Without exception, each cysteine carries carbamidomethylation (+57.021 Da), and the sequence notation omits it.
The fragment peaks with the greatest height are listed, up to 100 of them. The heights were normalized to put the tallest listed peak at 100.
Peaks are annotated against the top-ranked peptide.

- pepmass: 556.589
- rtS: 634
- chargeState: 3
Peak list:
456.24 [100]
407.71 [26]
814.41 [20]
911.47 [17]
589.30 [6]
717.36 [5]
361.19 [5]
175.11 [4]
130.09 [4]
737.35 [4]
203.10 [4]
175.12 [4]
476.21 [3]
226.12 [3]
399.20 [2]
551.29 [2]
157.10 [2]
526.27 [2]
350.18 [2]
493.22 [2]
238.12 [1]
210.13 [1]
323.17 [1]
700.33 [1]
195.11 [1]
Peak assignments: 175.12 y1, 493.22 y4
Proposed peptide: TGEKPYPCEICGTR
Confidence: low

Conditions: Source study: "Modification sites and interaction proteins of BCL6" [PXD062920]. The sample was prepared from Homo sapiens. Conditions of this sample: material: BCL6 immunocomplex gel band; extract: BCL6 immunoprecipitation, in-gel trypsin digest; treatment: bait: BCL6. Proteins were proteolysed with trypsin. Fragmentation by HCD; spectra measured on Orbitrap Fusion Lumos.